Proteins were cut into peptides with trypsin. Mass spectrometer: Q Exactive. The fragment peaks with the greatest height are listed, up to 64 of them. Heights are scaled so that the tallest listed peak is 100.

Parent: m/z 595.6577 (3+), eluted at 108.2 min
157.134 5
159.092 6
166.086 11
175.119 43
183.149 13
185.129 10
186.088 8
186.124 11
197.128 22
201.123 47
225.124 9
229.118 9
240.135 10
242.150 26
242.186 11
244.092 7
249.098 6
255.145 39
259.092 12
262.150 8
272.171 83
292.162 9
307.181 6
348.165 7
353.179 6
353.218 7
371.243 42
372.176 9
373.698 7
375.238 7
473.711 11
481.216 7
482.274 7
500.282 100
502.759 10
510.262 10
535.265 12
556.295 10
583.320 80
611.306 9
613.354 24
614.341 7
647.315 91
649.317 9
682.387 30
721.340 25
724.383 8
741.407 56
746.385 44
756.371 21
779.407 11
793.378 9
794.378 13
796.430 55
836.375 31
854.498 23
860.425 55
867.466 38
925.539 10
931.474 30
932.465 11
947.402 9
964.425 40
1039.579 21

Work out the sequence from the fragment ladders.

Precursor (3+) at m/z 595.6577: neutral mass 1783.951 Da.

The y series is read from the C-terminus and starts from water plus a proton (19.018):
y1 175.119: +156.101 = R
y2 272.171: +97.052 = P
y3 371.243: +99.072 = V
y4 500.282: +129.039 = E
y5 647.315: +147.033 = M(+15.99)
y6 746.385: +99.070 = V
y7 860.425: +114.040 = N
y8 931.474: +71.049 = A
MH+ - last y ion: 853.48 = a gap, left open

For the b series, read from the N-terminus and start from a proton (1.007):
b2 242.186: +241.179 = a gap that could be K + L/I
b? 613.354: +371.168 = a gap, left open
b? 741.407: +128.053 = Q
b? 854.498: +113.091 = L/I
b? 925.539: +71.041 = A
b? 1039.579: +114.040 = N

That gives <gap 241.179><gap 371.168>QLANVM[Oxidation]EVPR; these steps do not settle the rest. L stands for leucine or isoleucine, which have the same mass.

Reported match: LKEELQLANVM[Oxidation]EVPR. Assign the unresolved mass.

241.179: LK, 241.179 by calculation
371.168: EEL, 371.169 by calculation
Peptide mass: 1783.950 Da (calculated).

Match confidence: 99%
Assignments:
m/z 175.119: y1
m/z 272.171: y2
m/z 371.243: y3
m/z 186.124: y3(2+)
m/z 500.282: y4
m/z 647.315: y5
m/z 746.385: y6
m/z 373.698: y6(2+)
m/z 860.425: y7
m/z 931.474: y8
m/z 242.186: b2
m/z 613.354: b5
m/z 307.181: b5(2+)
m/z 741.407: b6
m/z 854.498: b7
m/z 925.539: b8
m/z 1039.579: b9
m/z 255.145: y2-NH3
m/z 482.274: y4-H2O
m/z 583.320: y5-CH4SO
m/z 682.387: y6-CH4SO
m/z 796.430: y7-CH4SO
m/z 867.466: y8-CH4SO
m/z 353.218: b3-H2O
m/z 724.383: b6-NH3
m/z 157.134: internal LA-CO
m/z 185.129: internal LA
m/z 186.088: internal AN
m/z 197.128: internal VP
m/z 201.123: internal EV-CO
m/z 229.118: internal EV
m/z 242.150: internal LQ
m/z 259.092: internal EE
m/z 372.176: internal EEL